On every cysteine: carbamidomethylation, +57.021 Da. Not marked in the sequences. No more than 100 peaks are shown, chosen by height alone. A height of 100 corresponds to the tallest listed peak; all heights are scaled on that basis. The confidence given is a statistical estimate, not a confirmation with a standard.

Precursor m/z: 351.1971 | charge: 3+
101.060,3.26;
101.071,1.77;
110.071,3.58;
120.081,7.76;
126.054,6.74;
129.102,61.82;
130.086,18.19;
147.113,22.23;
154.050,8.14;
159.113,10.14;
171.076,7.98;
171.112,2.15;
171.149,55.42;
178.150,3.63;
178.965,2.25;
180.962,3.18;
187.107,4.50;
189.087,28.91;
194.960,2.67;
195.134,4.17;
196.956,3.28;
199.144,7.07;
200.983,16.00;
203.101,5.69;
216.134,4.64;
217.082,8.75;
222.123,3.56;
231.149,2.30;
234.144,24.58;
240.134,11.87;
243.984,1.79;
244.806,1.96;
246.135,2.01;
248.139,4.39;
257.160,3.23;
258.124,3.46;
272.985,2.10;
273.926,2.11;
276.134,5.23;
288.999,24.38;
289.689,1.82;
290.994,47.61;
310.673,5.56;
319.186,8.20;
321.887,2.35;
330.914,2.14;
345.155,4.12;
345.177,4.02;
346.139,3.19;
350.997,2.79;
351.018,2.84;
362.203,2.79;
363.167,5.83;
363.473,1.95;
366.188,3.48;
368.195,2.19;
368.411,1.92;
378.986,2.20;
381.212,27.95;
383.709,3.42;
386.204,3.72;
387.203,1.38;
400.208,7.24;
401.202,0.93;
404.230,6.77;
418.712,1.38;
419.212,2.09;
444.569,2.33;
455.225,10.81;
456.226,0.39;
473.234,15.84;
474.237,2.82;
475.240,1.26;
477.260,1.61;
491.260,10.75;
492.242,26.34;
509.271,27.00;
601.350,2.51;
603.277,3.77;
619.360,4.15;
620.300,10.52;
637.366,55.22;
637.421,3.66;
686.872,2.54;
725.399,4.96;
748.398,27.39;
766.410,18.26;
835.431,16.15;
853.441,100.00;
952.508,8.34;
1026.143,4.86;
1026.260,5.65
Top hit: VVSEKQFSK
Reliability: 99%
Modified residues: none
Formula: C47H78N12O15
Theoretical neutral mass: 1050.5710 Da
Precursor error: -1.4 ppm
Matched intensity: 71%
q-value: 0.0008
Taxon: Homo sapiens
Peak labels: y1 147.11, y2 234.14, y3 381.21, y4 509.27, y5 637.37, y5++ 319.19, y6 766.41, y6++ 383.71, y7 853.44, y8 952.51, b2 199.14, y1-H2O 129.10, y1-NH3 130.09, y2-H2O 216.13, y4-H2O 491.26, y4-NH3 492.24, y4-H2O++ 246.14, y5-H2O 619.36, y5-NH3++ 310.67, y6-H2O 748.40, y7-H2O 835.43, y7-NH3++ 418.71, a2 171.15, int VS-CO 159.11, int VS 187.11, int SE-CO 189.09, int SE 217.08, int QF-CO 248.14, int KQ 257.16, int QF 276.13, int QFS-H2O 345.16, int SEK 345.18, int QFS 363.17, int EKQ-H2O 368.20, int EKQ 386.20, int KQF 404.23, int SEKQ 473.23, Q immonium 101.07, F immonium 120.08, int SEKQ isotope 474.24, int SEKQ 2nd isotope 475.24

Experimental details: The sample was sourced from Homo sapiens. Sample details: strain: Jurkat; material: cells; health: T-cell acute lymphoblastic leukemia; treatment: lysis with sodium deoxycholate; dose: 0.25% (w/v); extract: HLA class I immunoprecipitation (W6/32); fraction: pooled even fractions. Was there a digestion step? No, the peptides were measured without protease treatment. The measurements were made on Orbitrap Fusion Lumos.